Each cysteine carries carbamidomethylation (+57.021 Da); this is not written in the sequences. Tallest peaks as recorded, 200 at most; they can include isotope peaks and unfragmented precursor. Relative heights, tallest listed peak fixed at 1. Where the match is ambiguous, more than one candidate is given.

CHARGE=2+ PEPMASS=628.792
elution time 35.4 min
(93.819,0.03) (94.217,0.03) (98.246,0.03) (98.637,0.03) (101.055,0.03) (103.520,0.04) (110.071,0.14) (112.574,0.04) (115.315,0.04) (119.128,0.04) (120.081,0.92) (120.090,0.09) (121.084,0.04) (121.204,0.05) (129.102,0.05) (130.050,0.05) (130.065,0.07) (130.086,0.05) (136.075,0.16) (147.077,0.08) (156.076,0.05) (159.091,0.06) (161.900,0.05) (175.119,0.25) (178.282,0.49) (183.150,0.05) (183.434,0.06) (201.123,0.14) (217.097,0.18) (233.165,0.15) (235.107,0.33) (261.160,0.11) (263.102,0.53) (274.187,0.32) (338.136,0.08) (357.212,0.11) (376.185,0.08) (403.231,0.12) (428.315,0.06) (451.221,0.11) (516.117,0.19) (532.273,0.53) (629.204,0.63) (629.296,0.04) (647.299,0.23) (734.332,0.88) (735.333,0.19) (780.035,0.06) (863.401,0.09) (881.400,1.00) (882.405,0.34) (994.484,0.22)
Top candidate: FDIFSDEEVR (prob. 0.99)
Chemical formula: C56H81N13O20; Calculated monoisotopic mass: 1255.5721 Da; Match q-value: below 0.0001; Species: Homo sapiens; Neutral mass: 1255.569 Da; Specificity: one end was not made by the enzyme
Fragment annotation:
- 120.081: Imm-F
- 121.084: Imm-F+i
- 175.119: y1
- 233.165: internal IF-28
- 235.107: a2
- 261.160: internal IF
- 263.102: b2
- 274.187: y2
- 376.185: b3
- 403.231: y3
- 532.273: y4
- 647.299: y5
- 734.332: y6
- 735.333: y6+i
- 881.400: y7
- 882.405: y7+i
- 994.484: y8

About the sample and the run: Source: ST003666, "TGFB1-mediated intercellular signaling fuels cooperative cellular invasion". Organism(s): Homo sapiens. Experimental condition: material: conditioned medium; strain: leader subpopulation. Peptides were generated by digestion with trypsin. Instrument: Thermo Orbitrap Fusion Lumos Tribrid; fragmentation: HCD.